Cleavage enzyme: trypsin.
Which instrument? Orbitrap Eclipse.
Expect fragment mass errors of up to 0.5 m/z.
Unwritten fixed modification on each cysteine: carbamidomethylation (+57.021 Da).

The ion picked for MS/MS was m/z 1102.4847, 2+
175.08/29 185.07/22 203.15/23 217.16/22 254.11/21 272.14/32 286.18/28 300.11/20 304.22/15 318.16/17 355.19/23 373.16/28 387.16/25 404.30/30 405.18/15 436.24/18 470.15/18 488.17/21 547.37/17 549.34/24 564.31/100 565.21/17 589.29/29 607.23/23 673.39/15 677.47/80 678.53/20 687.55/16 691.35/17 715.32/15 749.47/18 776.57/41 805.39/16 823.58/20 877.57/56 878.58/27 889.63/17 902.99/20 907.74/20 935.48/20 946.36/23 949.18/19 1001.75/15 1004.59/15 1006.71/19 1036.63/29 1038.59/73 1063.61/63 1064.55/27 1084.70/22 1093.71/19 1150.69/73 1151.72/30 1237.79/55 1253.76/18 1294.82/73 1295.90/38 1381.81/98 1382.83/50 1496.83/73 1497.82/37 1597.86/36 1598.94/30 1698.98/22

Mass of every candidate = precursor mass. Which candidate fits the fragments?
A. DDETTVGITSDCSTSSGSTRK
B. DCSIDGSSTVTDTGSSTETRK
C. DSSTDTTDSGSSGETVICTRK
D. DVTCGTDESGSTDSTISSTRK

The answer is DSSTDTTDSGSSGETVICTRK, option C.

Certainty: 0.99
Peak identities: a2 (175.08); b2-18 (185.07); b2 (203.15); b3-18 (272.14); b4-18 (373.16); y3 (404.30); b5-18 (488.17); y4-17 (547.37); y4 (564.31); y4+i (565.21); b6-18 (589.29); b6 (607.23); y5 (677.47); y5+i (678.53); y13(2+) or b7-17 (691.35); y6 (776.57); b8-18 (805.39); b8 (823.58); y7 (877.57); y7+i (878.58); y17(2+) (907.74); y18-18(2+) (949.18); y19(2+) (1001.75); y8 (1006.71); y9 (1063.61); y9+i (1064.55); parent-18(2+) (1093.71); y10 (1150.69); y10+i (1151.72); y11 (1237.79); y12 (1294.82); y12+i (1295.90); y13 (1381.81); y13+i (1382.83); y14 (1496.83); y14+i (1497.82); y15 (1597.86); y15+i (1598.94); y16 (1698.98)